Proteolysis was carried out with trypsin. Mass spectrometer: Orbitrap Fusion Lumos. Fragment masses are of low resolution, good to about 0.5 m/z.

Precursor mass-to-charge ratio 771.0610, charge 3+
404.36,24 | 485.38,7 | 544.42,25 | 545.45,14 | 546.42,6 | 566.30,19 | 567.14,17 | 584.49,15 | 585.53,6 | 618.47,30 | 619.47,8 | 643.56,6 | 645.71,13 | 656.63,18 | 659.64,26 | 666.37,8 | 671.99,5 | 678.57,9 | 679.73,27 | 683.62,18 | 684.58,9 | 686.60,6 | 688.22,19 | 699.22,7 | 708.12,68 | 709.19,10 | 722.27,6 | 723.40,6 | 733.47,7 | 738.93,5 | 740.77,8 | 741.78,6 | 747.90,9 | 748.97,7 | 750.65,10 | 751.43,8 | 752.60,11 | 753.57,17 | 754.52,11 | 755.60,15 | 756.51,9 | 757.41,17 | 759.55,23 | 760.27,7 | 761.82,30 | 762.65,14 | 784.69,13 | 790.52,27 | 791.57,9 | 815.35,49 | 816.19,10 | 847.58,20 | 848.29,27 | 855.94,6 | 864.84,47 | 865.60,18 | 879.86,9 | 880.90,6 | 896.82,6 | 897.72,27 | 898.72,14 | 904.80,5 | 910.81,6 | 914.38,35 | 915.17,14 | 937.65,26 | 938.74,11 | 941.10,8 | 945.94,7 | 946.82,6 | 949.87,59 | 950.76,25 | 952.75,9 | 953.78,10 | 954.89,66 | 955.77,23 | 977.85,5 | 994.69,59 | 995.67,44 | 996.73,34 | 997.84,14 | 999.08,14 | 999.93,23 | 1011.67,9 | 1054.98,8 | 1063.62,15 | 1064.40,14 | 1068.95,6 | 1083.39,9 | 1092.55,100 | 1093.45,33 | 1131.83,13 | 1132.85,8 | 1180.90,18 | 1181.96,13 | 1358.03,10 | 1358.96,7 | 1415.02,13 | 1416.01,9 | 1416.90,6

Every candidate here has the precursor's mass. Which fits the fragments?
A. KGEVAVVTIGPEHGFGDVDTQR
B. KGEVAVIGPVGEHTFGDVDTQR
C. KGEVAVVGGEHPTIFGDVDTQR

Choice A (KGEVAVVTIGPEHGFGDVDTQR). Totals of matched b and y ions: 31 for A, 20 for B and 22 for C.

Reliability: 99%
Explained peaks: 404.36 is y3; 618.47 is y5; 733.47 is y6; 790.52 is y7; 994.69 is y9; 708.12 is y13^2; 815.35 is y15^2; 864.84 is y16^2; 914.38 is y17^2; 949.87 is y18^2; 1063.62 is y20^2; 485.38 is b5; 584.49 is b6; 683.62 is b7; 784.69 is b8; 897.72 is b9; 1180.90 is b12; 659.64 is b13^2; 688.22 is b14^2; 761.82 is b15^2; 847.58 is b17^2; 954.89 is b19^2; 752.60 is b15-H2O^2; 679.73 is y12^2 or b14-NH3^2; 937.65 is y8 or b10-NH3; 585.53 is b6 13C; 619.47 is y5 13C; 684.58 is b7 13C; 791.57 is y7 13C; 898.72 is b9 13C; 995.67 is y9 13C; 1181.96 is b12 13C